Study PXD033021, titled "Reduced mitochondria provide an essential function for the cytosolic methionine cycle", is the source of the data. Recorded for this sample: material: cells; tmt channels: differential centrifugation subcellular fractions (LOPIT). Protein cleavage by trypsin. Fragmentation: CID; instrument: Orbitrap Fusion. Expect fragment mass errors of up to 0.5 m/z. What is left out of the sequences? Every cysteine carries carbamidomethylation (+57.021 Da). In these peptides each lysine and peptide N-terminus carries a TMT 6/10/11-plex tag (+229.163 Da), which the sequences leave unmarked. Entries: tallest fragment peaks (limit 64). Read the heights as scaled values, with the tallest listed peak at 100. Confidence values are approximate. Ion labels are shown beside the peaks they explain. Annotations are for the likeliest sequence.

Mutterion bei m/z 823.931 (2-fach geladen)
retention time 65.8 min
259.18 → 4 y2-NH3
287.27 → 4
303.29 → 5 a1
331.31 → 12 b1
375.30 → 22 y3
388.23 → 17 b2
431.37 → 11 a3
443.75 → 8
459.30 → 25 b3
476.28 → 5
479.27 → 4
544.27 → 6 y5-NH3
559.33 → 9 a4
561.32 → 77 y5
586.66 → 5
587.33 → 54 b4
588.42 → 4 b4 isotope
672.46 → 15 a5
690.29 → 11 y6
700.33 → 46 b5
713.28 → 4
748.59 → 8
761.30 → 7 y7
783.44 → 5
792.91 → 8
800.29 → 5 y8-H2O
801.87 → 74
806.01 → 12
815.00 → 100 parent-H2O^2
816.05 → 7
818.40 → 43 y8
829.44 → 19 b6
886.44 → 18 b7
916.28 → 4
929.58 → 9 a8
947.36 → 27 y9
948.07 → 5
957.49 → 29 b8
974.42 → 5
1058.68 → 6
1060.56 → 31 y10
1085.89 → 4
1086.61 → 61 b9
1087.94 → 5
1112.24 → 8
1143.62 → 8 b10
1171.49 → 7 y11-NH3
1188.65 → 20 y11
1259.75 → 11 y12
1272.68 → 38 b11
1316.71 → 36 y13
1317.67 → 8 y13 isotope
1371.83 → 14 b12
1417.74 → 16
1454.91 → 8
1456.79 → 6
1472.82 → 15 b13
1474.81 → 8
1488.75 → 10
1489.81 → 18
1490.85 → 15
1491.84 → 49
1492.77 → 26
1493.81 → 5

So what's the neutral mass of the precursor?
Taking the proton mass 1.00728 off the m/z and then multiplying by 2 gives 1645.847 Da.

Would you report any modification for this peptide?
No, none to report.

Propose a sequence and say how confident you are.
TGAQLEGAEGEVTR
Estimated confidence: 99%

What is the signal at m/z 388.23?
The signal at m/z 388.23 is annotated b2: the first 2 residues (TG), charge 1+.